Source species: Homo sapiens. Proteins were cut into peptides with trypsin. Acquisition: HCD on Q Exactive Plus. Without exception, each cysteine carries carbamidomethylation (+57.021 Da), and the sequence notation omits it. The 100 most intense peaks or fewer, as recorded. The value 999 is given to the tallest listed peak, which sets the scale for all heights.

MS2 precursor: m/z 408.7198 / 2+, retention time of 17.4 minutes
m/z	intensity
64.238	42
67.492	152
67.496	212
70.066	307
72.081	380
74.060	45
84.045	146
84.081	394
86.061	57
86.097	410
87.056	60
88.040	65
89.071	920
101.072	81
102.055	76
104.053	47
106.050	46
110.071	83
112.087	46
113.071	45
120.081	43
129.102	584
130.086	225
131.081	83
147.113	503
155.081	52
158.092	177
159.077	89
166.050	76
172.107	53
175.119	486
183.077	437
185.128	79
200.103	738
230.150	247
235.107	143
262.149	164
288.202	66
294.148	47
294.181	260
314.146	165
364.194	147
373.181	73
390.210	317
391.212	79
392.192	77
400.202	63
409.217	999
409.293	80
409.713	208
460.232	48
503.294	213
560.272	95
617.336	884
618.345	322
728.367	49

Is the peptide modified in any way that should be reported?
No modifications to list.

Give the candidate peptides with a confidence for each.
AQNIQSR - very high, 99%

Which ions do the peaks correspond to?
  175.119 y1+
  262.149 y2+
  390.210 y3+
  503.294 y4+
  617.336 y5+
  200.103 b2+
  314.146 b3+
  158.092 y1-NH3+
  373.181 y3-NH3+
  728.367 y6-NH3+
  364.194 y6-H2O++
  183.077 b2-NH3+
  172.107 a2+
  84.045 Imm-Q-NH3
  86.097 Imm-L/I
  87.056 Imm-N
  101.072 Imm-Q
  112.087 Imm-R-NH3
  391.212 y3+ 13C
  618.345 y5+ 13C

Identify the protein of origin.
Rho GTPase-activating protein 4 (ARHGAP4, P98171), residues 362 to 368.

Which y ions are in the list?
y1, y2, y3, y4 and y5.

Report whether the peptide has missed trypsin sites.
Zero missed sites.

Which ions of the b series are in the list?
b2 and b3.